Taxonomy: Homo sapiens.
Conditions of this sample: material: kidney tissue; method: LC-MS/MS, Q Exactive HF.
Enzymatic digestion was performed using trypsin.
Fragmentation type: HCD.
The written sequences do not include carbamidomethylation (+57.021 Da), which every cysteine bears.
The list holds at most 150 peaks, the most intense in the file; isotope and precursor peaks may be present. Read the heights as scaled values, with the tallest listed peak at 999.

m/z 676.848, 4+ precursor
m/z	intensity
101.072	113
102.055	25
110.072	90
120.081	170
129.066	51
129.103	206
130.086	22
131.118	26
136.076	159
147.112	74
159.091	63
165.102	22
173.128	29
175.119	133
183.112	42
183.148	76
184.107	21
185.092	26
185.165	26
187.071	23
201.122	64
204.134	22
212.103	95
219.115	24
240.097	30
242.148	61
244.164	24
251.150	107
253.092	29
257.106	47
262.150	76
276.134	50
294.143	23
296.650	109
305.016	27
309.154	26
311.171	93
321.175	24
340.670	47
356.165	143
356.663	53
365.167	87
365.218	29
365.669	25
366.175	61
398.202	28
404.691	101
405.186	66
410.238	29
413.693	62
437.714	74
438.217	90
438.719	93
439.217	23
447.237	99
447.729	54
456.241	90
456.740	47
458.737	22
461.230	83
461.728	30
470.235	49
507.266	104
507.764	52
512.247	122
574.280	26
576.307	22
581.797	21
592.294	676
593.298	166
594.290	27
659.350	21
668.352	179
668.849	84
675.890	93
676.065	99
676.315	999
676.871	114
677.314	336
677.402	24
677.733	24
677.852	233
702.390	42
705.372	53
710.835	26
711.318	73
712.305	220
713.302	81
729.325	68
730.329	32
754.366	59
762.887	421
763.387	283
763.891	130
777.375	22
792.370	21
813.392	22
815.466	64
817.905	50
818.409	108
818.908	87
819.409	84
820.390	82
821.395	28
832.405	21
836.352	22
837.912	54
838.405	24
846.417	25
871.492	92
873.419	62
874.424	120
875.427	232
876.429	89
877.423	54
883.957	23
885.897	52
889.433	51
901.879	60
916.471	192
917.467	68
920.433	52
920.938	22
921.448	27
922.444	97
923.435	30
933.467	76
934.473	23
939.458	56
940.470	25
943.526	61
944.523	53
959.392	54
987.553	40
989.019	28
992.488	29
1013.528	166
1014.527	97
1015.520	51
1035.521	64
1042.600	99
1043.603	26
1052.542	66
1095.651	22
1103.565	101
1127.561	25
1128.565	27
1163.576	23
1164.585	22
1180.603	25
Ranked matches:
* QTFTHNPLLQPGKDNPPNIPSSSSK [99%]
Monoisotopic mass: 2703.3616 Da; Share of listed intensity explained: 47%; Cleavages seen: 12 of 24; Protein: Mitochondrial inner membrane protein OXA1L (OXA1L, Q15070); Protein positions: 399-423; Species: Homo sapiens; Observed mass: 2703.363 Da
Peak labels:
147.112: y1
321.175: y3
592.294: y6
296.650: y6++
705.372: y7
916.471: y9
458.737: y9++
1013.528: y10
507.266: y10++
1127.561: y11
762.887: y15++
659.350: y19+++
729.325: b6
365.167: b6++
413.693: b7++
939.458: b8
470.235: b8++
1052.542: b9
1180.603: b10
846.417: b15++
129.103: y1-H2O
130.086: y1-NH3
574.280: y6-H2O
754.366: y15-NH3++
817.905: y16-H2O++
818.409: y16-NH3++
212.103: b2-H2O
711.318: b6-H2O
712.305: b6-NH3
356.165: b6-H2O++
404.691: b7-H2O++
405.186: b7-NH3++
921.448: b8-H2O
922.444: b8-NH3
461.230: b8-H2O++
1035.521: b9-NH3
1163.576: b10-NH3
581.797: b10-H2O++
837.912: b15-NH3++
101.072: a1
185.092: int. PS
242.148: int. LQ
309.154: int. NPP
398.202: int. PGKD
110.072: imm(H)
120.081: imm(F)
356.663: b6-H2O++ isotope
365.669: b6++ isotope
461.728: b8-H2O++ isotope
507.764: y10++ isotope
593.298: y6 isotope
713.302: b6-NH3 isotope
730.329: b6 isotope
763.387: y15++ isotope
763.891: y15++ 2nd isotope
818.908: y16-NH3++ isotope
819.409: y16-NH3++ 2nd isotope
917.467: y9 isotope
940.470: b8 isotope
1014.527: y10 isotope
1128.565: y11 isotope
1164.585: b10-NH3 isotope